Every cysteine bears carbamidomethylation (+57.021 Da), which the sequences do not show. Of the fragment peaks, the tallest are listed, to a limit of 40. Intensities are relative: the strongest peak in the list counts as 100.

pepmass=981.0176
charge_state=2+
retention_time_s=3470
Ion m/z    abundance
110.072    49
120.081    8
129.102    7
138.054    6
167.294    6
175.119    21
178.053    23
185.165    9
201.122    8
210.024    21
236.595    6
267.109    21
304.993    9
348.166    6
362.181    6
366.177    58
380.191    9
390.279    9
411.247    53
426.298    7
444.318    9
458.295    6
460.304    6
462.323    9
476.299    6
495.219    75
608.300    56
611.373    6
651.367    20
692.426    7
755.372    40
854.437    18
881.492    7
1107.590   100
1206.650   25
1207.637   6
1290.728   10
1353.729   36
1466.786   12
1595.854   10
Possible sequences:
1) DIHELFVPENKLDHVR: confident, 99%
Modified residues: none | Explained intensity: 75% | Cleavages seen: 8 of 15 | Protein match: Bifunctional 3'-phosphoadenosine 5'-phosphosulfate synthase 2 (PAPSS2, O95340) | Residues: 223-238
Annotation: 175.119 = y1, 411.247 = y3, 881.492 = y7, 1107.590 = y9, 1206.650 = y10, 1353.729 = y11, 1595.854 = y13, 366.177 = b3, 495.219 = b4, 608.300 = b5, 755.372 = b6, 854.437 = b7, 348.166 = b3-H2O, 201.122 = a2, 267.109 = internal HE, 362.181 = internal IHE-H2O, 380.191 = internal IHE, 110.072 = Imm-H, 120.081 = Imm-F

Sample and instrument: The sample material stems from Homo sapiens. Experimental condition: material: colon tissue; method: LC-MS/MS, Q Exactive HF. Protease used: trypsin. Fragmentation mode: HCD.